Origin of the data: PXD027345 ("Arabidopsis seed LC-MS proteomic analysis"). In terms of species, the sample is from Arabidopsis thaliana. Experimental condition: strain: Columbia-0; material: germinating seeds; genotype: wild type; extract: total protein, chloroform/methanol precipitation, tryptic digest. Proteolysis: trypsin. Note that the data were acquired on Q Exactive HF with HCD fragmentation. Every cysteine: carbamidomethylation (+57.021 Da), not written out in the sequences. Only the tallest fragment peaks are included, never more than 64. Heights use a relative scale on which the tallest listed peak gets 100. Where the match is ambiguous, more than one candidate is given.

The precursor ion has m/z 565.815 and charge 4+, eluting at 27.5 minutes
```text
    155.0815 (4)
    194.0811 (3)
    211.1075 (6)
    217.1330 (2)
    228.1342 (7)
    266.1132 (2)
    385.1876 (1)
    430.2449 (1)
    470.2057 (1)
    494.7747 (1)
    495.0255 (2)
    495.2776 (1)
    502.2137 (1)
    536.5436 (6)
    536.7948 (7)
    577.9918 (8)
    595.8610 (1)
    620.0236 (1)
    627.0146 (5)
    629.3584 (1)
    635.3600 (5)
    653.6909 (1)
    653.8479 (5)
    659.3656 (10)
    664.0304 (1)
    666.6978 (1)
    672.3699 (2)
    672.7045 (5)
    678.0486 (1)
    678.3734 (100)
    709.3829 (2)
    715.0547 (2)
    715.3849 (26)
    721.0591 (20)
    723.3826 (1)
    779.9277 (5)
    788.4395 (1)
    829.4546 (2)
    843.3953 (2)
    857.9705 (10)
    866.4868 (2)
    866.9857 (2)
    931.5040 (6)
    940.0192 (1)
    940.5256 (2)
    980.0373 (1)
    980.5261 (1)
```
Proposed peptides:
#1 VQGPFGVIRPPLRGQRPQEE (prob. 90%)
PTMs: none
Share of listed intensity explained: 73%
Backbone bonds with an ion: 9 of 19
Measured neutral mass: 2259.231 Da
Peptide ends: one end was not made by the enzyme
What each peak is: 155.0815 [internal GP]; 211.1075 [b2-NH3]; 228.1342 [b2]; 494.7747 [y17++++]; 495.0255 [y17++++ isotope]; 495.2776 [y17++++ 2nd isotope]; 502.2137 [y4]; 577.9918 [y15+++]; 627.0146 [y16+++]; 653.8479 [y11++]; 659.3656 [y17+++]; 678.3734 [y18+++]; 721.0591 [y19+++]; 723.3826 [y12-NH3++]; 779.9277 [y13-NH3++]; 788.4395 [y13++]; 829.4546 [y14-NH3++]; 843.3953 [y7]; 857.9705 [y15-NH3++]; 866.4868 [y15++]; 866.9857 [y15++ isotope]; 931.5040 [y16-NH3++]; 940.0192 [y16++]; 940.5256 [y16++ isotope]; 980.0373 [y17-NH3++]